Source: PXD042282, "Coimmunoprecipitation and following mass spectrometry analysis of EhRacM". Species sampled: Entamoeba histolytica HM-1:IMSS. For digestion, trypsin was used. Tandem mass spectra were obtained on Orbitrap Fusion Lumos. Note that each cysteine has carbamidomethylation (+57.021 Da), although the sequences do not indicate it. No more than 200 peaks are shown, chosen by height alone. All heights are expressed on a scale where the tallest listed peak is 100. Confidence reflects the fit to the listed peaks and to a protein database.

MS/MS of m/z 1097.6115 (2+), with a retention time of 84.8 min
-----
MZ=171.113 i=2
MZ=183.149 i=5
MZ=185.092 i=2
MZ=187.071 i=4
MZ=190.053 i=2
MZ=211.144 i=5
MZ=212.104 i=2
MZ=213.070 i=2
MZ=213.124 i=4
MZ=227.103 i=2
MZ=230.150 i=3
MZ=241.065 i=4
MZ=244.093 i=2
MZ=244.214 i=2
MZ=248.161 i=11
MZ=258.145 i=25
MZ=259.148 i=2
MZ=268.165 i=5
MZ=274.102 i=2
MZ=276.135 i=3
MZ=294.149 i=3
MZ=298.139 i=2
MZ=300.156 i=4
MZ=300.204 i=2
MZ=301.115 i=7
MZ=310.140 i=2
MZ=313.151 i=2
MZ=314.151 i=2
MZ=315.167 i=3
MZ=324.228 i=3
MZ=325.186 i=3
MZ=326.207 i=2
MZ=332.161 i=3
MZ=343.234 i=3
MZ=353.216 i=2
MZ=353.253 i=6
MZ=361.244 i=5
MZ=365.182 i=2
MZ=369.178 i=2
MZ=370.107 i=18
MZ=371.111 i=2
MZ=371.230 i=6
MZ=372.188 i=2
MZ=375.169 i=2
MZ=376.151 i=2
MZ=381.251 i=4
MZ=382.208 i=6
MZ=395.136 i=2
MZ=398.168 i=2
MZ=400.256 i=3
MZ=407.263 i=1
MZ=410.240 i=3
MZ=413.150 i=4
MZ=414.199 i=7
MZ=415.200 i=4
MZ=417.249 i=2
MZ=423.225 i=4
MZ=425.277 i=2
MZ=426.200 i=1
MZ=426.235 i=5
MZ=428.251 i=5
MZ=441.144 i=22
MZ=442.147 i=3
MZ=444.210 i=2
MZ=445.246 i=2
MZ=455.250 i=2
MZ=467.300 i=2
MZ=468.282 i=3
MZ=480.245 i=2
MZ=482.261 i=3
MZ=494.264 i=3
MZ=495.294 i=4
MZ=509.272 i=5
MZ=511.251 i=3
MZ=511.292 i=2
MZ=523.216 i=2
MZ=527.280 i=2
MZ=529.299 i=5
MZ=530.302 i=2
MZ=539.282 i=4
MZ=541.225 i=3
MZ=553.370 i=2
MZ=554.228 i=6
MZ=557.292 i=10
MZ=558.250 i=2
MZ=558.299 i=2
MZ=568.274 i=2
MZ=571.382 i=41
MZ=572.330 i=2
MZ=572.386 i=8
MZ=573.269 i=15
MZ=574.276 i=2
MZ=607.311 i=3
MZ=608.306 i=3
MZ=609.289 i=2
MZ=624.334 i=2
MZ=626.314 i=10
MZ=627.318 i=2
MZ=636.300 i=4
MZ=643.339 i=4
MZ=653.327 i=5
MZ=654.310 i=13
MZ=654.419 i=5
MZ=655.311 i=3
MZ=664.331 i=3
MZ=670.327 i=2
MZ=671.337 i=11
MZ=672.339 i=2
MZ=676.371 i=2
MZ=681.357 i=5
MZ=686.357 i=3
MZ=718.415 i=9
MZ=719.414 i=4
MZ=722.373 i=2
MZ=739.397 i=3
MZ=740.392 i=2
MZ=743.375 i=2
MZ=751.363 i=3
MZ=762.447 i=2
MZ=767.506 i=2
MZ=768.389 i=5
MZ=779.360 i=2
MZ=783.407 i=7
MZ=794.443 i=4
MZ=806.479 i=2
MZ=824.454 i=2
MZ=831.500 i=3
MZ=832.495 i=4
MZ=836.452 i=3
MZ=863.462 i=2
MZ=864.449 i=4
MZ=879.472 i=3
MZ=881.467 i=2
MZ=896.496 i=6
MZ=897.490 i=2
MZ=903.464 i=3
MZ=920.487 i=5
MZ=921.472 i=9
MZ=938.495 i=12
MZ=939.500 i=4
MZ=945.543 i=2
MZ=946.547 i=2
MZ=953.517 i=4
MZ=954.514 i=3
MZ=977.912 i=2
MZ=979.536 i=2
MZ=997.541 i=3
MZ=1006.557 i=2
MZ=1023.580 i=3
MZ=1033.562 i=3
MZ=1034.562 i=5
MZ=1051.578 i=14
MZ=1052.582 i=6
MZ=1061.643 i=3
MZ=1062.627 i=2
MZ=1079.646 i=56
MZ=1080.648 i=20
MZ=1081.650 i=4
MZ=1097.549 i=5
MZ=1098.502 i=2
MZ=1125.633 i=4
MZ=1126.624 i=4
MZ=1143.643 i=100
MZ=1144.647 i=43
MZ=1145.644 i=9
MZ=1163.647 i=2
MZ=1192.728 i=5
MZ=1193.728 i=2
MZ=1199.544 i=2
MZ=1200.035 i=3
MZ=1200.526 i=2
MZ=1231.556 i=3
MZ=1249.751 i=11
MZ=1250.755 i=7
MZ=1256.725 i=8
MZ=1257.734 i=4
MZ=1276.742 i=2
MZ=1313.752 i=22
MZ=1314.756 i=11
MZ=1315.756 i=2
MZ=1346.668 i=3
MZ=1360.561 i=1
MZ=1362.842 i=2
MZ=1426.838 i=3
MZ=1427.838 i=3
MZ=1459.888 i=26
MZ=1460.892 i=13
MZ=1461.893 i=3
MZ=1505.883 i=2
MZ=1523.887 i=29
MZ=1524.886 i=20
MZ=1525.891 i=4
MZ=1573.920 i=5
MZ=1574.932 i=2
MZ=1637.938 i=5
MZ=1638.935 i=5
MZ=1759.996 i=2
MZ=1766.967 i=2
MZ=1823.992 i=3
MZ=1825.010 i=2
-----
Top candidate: SGLLGENPLGIPTNLM(+15.99)PIITK, very strong
Molecular formula: C98H168N24O30S; Theoretical neutral mass: 2193.2079 Da; Mass error: +0.3 ppm; Observed mass: 2193.208 Da; Stretches of unproven order: S1-L3, P12-T13, P17-I18, T20-K21
Annotated peaks:
* 1143.643 = y10+
* 1079.646 = y10-CH4SO+
* 1144.647 = y10+ isotope
* 571.382 = y5+
* 1523.887 = y14+
* 1459.888 = y14-CH4SO+
* 258.145 = b3+
* 1313.752 = y12+
* 1080.648 = y10-CH4SO+ isotope
* 1524.886 = y14+ isotope
* 573.269 = internal PTNLM(+15.99)
* 1051.578 = b11+
* 1460.892 = y14-CH4SO+ isotope
* 654.310 = b7-NH3+
* 938.495 = b10+
* 671.337 = b7+
* 1249.751 = y12-CH4SO+
* 248.161 = y2+
* 1314.756 = y12+ isotope
* 557.292 = b6+
* 921.472 = b10-NH3+
* 718.415 = y6+
* 1145.644 = y10+ 2nd isotope
* 1256.725 = y11+
* 572.386 = y5+ isotope
* 301.115 = internal GEN
* 414.199 = internal LGEN
* 1250.755 = y12-CH4SO+ isotope
* 371.230 = b4+
* 1052.582 = b11+ isotope
* 382.208 = internal NPLG
* 361.244 = y3+
* 920.487 = b10-H2O+
* 1192.728 = y11-CH4SO+
* 211.144 = internal PL
* 268.165 = internal PLG
* 1637.938 = y15+
* 653.327 = b7-H2O+
* 529.299 = a6+
* 1638.935 = y15+ isotope
* 183.149 = internal PL-CO
* 654.419 = y6-CH4SO+
* 768.389 = b8+
* 426.235 = internal IPTN
* 428.251 = b5+
* 539.282 = b6-H2O+
* 939.500 = b10+ isotope
* 719.414 = y6+ isotope
* 1525.891 = y14+ 2nd isotope
* 1081.650 = y10-CH4SO+ 2nd isotope
* 1126.624 = y10-NH3+
* 643.339 = a7+
* 864.449 = b9-NH3+
* 1257.734 = y11+ isotope
* 415.200 = internal LGEN isotope
* 300.156 = internal LGE
* 1125.633 = y10-H2O+
* 187.071 = internal GE
* 381.251 = internal PLGI
* 1426.838 = y13+
* 1461.893 = y14-CH4SO+ 2nd isotope
* 1023.580 = a11+
* 751.363 = b8-NH3+
* 831.500 = y7+
* 343.234 = y3-H2O+
* 324.228 = internal PII
* 1427.838 = y13+ isotope
* 1823.992 = y17+
* 1033.562 = b11-H2O+
* 655.311 = b7-NH3+ isotope
* 410.240 = b5-H2O+
* 400.256 = a5+
* 230.150 = a3+
* 325.186 = internal NPL
* 1505.883 = y14-H2O+
* 572.330 = y10++
* 244.093 = internal EN
* 553.370 = y5-H2O+
* 946.547 = y8+ isotope
* 1759.996 = y17-CH4SO+
* 672.339 = b7+ isotope
* 574.276 = internal PTNLM(+15.99) isotope
* 881.467 = b9+
* 425.277 = internal PIIT
* 945.543 = y8+
* 259.148 = b3+ isotope
* 313.151 = internal PTN
* 171.113 = internal GL
* 1825.010 = y17+ isotope
* 1362.842 = y13-CH4SO+
* 353.216 = b4-H2O+
* 1315.756 = y12+ 2nd isotope
* 1193.728 = y11-CH4SO+ isotope
* 398.168 = internal GENP
* 530.302 = a6+ isotope
* 762.447 = y14++
* 670.327 = internal PTNLM(+15.99)P
* 558.299 = b6+ isotope
* 863.462 = b9-H2O+
* 375.169 = internal NLM(+15.99)
* 212.104 = internal NP
* 740.392 = a8+
* 767.506 = y7-CH4SO+
* 1766.967 = y16+